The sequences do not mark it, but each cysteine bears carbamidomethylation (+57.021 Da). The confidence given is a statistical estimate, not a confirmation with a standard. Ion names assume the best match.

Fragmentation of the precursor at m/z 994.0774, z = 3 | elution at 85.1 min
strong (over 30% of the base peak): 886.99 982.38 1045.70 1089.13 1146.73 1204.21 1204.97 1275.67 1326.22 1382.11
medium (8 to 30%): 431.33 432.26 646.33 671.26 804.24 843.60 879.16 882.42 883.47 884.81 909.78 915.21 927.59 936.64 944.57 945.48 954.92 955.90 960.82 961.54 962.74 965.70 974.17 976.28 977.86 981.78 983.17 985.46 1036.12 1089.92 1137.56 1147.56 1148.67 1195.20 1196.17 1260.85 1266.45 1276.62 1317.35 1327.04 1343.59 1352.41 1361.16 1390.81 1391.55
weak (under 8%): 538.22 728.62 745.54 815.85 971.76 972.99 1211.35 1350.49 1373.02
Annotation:
432.26 → y4
646.33 → y6 +TI
745.54 → y7 +V
882.42 → y8 +H
981.78 → y9 +V
843.60 → y15 2+
886.99 → y16 2+ +S
944.57 → y17 2+ +D
1045.70 → y19 2+ +DS
1089.13 → y20 2+ +S
1146.73 → y21 2+ +D
1204.21 → y22 2+ +D
1275.67 → y23 2+ +E[+14.0157]
1326.22 → y24 2+ +T
1390.81 → y25 2+ +E
927.59 → y25 3+
431.33 → b4
804.24 → b7 +E[+14.0157]DD
1361.16 → b25 2+
671.26 → b6-H2O or y12 2+
Top hit: VTETE[+14.0157]DDSDSDSDDDEDDVHVTIGDIK
Match probability: 0.80
Precursor neutral mass: 2979.210 Da

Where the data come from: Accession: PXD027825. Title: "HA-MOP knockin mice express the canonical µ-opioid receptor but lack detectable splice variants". The sample originates from Mus musculus. Sample conditions: material: brain HA immunoprecipitate, HA-MOP gel band; genotype: HA-MOP knock-in (HA-tagged Oprm1); treatment: morphine; dose: 30 mg/kg i.p; time: 30 min; extract: anti-HA immunoprecipitation, in-gel tryptic digest. Protease for the digest: trypsin. Acquired on LTQ Orbitrap Velos with CID. Low-resolution MS/MS; allow 0.5 m/z on fragment masses.